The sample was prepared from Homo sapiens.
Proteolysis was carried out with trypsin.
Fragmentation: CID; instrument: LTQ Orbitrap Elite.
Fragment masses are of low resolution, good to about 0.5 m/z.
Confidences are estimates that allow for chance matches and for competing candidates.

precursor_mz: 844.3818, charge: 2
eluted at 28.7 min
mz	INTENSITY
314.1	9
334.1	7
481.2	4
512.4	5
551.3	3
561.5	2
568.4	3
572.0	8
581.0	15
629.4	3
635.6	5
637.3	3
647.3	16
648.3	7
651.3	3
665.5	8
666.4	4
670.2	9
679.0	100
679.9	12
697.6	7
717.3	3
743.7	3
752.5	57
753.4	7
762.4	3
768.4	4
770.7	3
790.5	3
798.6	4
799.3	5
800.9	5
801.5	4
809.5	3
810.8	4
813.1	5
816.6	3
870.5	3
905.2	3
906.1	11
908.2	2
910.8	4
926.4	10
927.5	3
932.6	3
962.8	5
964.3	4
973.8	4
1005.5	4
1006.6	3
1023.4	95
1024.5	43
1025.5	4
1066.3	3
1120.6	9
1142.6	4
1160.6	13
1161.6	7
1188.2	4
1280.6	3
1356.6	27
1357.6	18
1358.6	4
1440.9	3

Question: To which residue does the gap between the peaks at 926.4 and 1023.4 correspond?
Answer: Subtraction gives 97.0, which matches the residue mass of proline (P) (97.1).

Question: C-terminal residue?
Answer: Lysine [K].

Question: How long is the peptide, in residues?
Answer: 15 residues.

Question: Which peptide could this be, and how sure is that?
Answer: SPFPVHPGTAEC[Carbamidomethyl]C[Carbamidomethyl]TK
Confidence: almost certain

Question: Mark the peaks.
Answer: b3-H2O+ at 314.1 | y9++ at 512.4 | y4-NH3+ at 551.3 | y4+ at 568.4 | y10-H2O++ at 572.0 | y10++ at 581.0 | a6+ at 637.3 | b6-H2O+ at 647.3 | b6-H2O+ M+1 at 648.3 | b6+ at 665.5 | b6+ M+1 at 666.4 | y12-H2O++ at 670.2 | y12++ at 679.0 | y13++ at 752.5 | b7+ at 762.4 | y6+ at 768.4 | b8-H2O+ at 801.5 | y8+ at 926.4 | y8+ M+1 at 927.5 | y9-H2O+ at 1005.5 | y9+ at 1023.4 | y9+ M+1 at 1024.5 | b11+ at 1120.6 | y10-H2O+ at 1142.6 | y10+ at 1160.6 | y10+ M+1 at 1161.6 | b12+ at 1280.6 | y12+ at 1356.6 | y12+ M+1 at 1357.6 | b13+ at 1440.9